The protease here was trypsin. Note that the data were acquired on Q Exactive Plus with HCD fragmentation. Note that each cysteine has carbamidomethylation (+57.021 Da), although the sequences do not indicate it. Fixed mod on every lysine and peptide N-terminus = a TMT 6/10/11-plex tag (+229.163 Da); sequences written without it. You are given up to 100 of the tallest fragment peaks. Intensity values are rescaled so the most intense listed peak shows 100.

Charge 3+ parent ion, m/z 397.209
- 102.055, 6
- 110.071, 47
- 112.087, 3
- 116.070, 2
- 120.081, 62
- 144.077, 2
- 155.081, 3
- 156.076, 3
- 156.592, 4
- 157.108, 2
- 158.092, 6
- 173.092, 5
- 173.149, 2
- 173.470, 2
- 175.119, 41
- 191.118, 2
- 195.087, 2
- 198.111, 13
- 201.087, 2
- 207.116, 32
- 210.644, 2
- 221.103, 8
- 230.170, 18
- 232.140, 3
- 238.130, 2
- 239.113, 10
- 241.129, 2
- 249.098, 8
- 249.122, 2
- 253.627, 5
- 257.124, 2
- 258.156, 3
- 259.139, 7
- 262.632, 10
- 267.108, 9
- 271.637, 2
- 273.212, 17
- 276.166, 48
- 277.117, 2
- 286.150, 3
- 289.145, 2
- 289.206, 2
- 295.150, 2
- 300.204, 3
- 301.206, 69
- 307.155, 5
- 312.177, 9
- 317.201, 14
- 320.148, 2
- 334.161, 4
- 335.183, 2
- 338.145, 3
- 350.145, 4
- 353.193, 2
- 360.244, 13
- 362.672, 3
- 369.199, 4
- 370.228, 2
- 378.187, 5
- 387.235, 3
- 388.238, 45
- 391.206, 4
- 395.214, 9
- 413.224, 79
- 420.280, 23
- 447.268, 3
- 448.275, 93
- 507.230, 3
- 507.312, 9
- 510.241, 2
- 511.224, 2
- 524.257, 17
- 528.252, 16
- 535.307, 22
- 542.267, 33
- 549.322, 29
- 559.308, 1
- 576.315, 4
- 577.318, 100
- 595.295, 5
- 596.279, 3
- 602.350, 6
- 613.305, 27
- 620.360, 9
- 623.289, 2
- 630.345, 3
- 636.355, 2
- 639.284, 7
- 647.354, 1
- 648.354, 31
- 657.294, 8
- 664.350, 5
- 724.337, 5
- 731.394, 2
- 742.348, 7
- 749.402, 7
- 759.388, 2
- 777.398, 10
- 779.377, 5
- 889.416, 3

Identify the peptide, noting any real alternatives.
AFEAEHTR
How sure: confident

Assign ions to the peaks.
Imm-E 102.055, Imm-H 110.071, Imm-R-NH3 112.087, Imm-F 120.081, y1-H2O 157.108, y1-NH3 158.092, EA-CO internal 173.092, y1 175.119, y3-H2O++ 198.111, EA internal 201.087, y3++ 207.116, HT-H2O internal 221.103, cleaved tag 230.170, HT internal 239.113, EH-H2O internal 249.098, FE-CO internal 249.122, y2-H2O 258.156, y2-NH3 259.139, y4-H2O++ 262.632, EH internal 267.108, y4++ 271.637, a1 273.212, y2 276.166, FE internal 277.117, b1 301.206, y5++ 307.155, AEH internal 338.145, y6-H2O++ 362.672, precursor-H2O+++ 391.206, y3-H2O 395.214, y3 413.224, a2 420.280, b2 448.275, y4-H2O 524.257, y4 542.267, a3 549.322, b3-H2O 559.308, b3 577.318, y5-H2O 595.295, y5-NH3 596.279, y5 613.305, a4 620.360, b4-H2O 630.345, b4 648.354, y6-H2O 724.337, y6 742.348, a5 749.402, b5-H2O 759.388, b5 777.398, y7 889.416
Probable second peptide in the scan: SAFEDTHR [z=3] - y2 312.177, b2 388.238, y4 528.252, b3 535.307, y5 657.294, b4 664.350, b5 779.377